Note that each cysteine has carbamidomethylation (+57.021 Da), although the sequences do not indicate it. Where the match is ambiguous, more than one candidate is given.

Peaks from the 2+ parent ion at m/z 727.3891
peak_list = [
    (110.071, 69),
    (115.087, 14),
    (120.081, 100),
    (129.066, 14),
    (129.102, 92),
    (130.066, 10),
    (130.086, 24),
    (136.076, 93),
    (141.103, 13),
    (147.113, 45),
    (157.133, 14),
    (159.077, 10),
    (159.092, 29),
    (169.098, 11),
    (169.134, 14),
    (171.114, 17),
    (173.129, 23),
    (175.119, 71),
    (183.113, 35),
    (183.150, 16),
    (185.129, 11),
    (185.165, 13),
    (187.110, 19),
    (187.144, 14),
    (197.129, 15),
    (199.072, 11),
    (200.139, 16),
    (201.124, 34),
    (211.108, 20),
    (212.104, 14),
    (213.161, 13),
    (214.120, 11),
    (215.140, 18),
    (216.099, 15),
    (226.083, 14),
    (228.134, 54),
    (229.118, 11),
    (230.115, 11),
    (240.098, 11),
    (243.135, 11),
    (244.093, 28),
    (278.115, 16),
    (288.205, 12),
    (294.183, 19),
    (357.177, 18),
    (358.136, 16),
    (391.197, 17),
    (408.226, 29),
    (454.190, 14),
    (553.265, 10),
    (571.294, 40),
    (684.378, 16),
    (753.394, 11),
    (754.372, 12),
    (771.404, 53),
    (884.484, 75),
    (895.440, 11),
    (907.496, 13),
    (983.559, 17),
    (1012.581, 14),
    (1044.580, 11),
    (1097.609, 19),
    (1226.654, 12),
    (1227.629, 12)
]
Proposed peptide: LNENVLSLYNFK
Reliability: firm
Mods: none
Molecular formula: C67H104N16O20
Calculated monoisotopic mass: 1452.7613 Da
Precursor mass error: +1.6 ppm
From protein: Laminin subunit alpha-3 (LAMA3, Q16787)
Observed mass: 1452.764 Da
Termini: one end was not made by the enzyme
Stretches of unproven order: L1-N2
Peak identities:
ion	m/z
immonium F	120.08
y1-H2O	129.10
y1-NH3	130.09
immonium Y	136.08
y1	147.11
int. LS-CO	173.13
int. LS-H2O	183.11
int. VL-CO	185.17
a2	200.14
int. LS	201.12
b2-NH3	211.11
int. VL	213.16
int. NV	214.12
int. NE-CO	216.10
int. NE-H2O	226.08
b2	228.13
int. NE	244.09
int. YN	278.12
y2	294.18
b3	357.18
int. NEN	358.14
y3-NH3	391.20
y3	408.23
b4-NH3	454.19
b5-NH3	553.27
y4	571.29
y5	684.38
y6-H2O	753.39
y6-NH3	754.37
y6	771.40
y7	884.48
y8	983.56
y9	1097.61
y10	1226.65

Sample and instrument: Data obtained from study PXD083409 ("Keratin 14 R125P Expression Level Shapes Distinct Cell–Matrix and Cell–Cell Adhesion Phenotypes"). The sample analysed here came from Homo sapiens. Sample conditions: material: integrin adhesion complexes from keratinocytes; time: 72 h culture; extract: DTBP-crosslinked integrin adhesion complex isolation, in-gel trypsin digestion. The enzyme used for digestion was trypsin. What were the spectra measured on? Q Exactive HF.